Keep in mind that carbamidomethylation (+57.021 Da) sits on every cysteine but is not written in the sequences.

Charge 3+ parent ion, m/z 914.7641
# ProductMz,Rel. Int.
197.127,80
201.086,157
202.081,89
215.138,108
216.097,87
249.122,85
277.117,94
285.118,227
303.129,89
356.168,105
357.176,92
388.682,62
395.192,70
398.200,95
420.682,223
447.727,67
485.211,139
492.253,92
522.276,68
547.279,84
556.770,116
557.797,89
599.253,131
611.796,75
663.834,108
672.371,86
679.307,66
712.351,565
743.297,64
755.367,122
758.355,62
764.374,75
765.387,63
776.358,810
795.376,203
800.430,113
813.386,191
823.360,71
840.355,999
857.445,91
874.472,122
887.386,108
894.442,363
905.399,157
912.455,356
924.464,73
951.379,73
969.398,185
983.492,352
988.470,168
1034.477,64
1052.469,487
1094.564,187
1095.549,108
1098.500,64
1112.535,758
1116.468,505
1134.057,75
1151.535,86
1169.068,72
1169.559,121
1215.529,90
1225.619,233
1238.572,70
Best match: AFHENLTVAEITNSVFEPSNM(+15.99)M(+15.99)TK
P(correct): 99%
Competing matches: none found
Elemental formula: C118H184N30O41S2; Calculated monoisotopic mass: 2741.2677 Da; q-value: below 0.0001; Source protein: Tubulin alpha chain (Q5G916); Species: Phaeodactylum tricornutum; Precursor neutral mass: 2741.270 Da; Stretches of unproven order: A1-H3, L6-T7, N13-S14, S19-M21, M22-K24
Peak labels: internal-LT-H2O = 197.13, internal-AE = 201.09, internal-NS = 202.08, internal-LT = 215.14, internal-TN = 216.10, internal-FE-CO = 249.12, internal-FE = 277.12, internal-TNS-H2O = 285.12, internal-TNS = 303.13, b3 = 356.17, internal-ENL = 357.18, y7-CH4SO++ = 388.68, y3 = 395.19, y7++ = 420.68, b8-H2O++ = 447.73, b4 = 485.21, b9++ = 492.25, b10++ = 556.77, b5 = 599.25, b12++ = 663.83, y6-CH4SO = 679.31, y6 = 743.30, b14-H2O++ = 755.37, b14++ = 764.37, y7-CH4SO = 776.36, b7-H2O = 795.38, b7 = 813.39, y7 = 840.36, b8-H2O = 894.44, y8-CH4SO = 905.40, b8 = 912.46, y8-H2O = 951.38, y8 = 969.40, b9 = 983.49, y9-CH4SO = 1052.47, b10 = 1112.54, y9 = 1116.47, y10-CH4SO = 1151.54, y10 = 1215.53, b11 = 1225.62, y11-CH4SO = 1238.57

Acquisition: Derived from Phaeodactylum tricornutum. Proteins were digested with trypsin. Data acquired on Q Exactive Plus.